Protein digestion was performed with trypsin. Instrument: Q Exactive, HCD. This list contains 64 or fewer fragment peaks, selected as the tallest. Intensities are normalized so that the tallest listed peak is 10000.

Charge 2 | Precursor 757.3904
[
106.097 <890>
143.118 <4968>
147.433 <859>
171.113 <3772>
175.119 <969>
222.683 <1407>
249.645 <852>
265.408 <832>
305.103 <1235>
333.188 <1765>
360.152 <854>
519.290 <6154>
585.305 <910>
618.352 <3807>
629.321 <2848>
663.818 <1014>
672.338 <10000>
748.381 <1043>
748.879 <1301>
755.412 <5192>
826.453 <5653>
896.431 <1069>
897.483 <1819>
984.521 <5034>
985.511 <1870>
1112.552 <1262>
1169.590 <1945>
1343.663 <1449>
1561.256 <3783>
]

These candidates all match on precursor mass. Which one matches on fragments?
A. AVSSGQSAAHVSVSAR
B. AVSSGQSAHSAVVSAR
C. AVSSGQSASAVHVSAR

Which one? A, AVSSGQSAAHVSVSAR.

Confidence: 99%
Fragment ions: a2 at 143.12, b2 at 171.11, y1 at 175.12, y3 at 333.19, SSGQ internal at 360.15, y5 at 519.29, y12(2+) at 585.31, y6 at 618.35, y14-NH3(2+) at 663.82, y14(2+) at 672.34, precursor-H2O(2+) at 748.38, precursor-NH3(2+) at 748.88, y7 at 755.41, y8 at 826.45, b10 at 896.43, y9 at 897.48, y10 at 984.52, y12 at 1169.59, y14 at 1343.66